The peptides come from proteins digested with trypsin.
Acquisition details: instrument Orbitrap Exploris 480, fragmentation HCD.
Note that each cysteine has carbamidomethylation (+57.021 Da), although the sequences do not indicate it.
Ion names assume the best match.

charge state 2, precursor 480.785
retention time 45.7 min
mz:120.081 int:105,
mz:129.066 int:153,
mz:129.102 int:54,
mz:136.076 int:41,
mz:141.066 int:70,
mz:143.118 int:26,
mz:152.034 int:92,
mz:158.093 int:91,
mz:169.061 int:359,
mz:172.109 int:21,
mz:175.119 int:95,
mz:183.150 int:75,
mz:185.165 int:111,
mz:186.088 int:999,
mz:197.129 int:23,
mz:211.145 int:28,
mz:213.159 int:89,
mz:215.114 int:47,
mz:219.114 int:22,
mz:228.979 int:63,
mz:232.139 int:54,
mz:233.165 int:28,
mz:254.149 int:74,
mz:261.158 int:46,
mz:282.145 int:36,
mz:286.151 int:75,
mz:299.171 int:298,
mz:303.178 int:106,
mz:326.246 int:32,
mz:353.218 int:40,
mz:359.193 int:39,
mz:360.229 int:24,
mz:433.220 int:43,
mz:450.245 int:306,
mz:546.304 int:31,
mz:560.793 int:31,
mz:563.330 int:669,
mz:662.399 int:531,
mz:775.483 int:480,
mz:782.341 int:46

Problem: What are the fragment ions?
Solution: y1 at 175.119 | y2 at 232.139 | y3 at 303.178 | y4 at 450.245 | y5 at 563.330 | y6 at 662.399 | y7 at 775.483 | b2 at 186.088 | b3 at 299.171 | y2-NH3 at 215.114 | y3-NH3 at 286.151 | y4-NH3 at 433.220 | y5-NH3 at 546.304 | b2-NH3 at 169.061 | b3-NH3 at 282.145 | a2 at 158.093 | internal AG at 129.066 | internal LV-CO at 185.165 | internal LV at 213.159 | internal FA at 219.114 | internal LF-CO at 233.165 | internal LF at 261.158 | internal LVL at 326.246 | internal VLF at 360.229 | F immonium at 120.081

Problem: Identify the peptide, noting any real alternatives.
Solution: GQLVLFAGR
Reliability: secure

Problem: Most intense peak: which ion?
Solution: m/z 186.088: b2, the first 2 residues (GQ), charge 1+.

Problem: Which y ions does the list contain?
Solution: y1, y2, y3, y4, y5, y6 and y7.